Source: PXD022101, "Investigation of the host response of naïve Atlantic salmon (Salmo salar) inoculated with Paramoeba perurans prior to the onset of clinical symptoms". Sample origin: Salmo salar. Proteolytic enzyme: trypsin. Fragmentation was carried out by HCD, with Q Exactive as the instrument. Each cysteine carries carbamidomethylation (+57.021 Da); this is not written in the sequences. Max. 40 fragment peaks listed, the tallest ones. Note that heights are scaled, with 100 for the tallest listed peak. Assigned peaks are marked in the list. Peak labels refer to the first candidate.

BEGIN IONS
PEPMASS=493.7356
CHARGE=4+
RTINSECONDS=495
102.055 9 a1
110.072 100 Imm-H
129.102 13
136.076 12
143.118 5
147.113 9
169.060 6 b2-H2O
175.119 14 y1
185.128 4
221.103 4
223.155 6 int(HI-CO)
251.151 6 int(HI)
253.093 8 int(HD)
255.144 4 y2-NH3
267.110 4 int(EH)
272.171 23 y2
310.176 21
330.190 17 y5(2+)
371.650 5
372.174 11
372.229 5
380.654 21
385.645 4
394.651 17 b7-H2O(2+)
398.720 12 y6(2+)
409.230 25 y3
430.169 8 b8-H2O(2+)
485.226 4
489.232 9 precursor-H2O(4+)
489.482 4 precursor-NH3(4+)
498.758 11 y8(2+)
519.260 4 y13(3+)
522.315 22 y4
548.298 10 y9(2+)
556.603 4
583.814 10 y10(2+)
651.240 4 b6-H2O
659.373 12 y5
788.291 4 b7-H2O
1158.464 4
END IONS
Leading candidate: EGTEHDHAVAEHHIHPR (confident)
Calculated mass: 1970.9096 Da | Intensity explained: 73% | Backbone bonds with an ion: 10 of 16 | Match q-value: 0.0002 | Protein: Coagulation factor IX (f9b, A0A1S3RIB5) | Position in protein: 341-357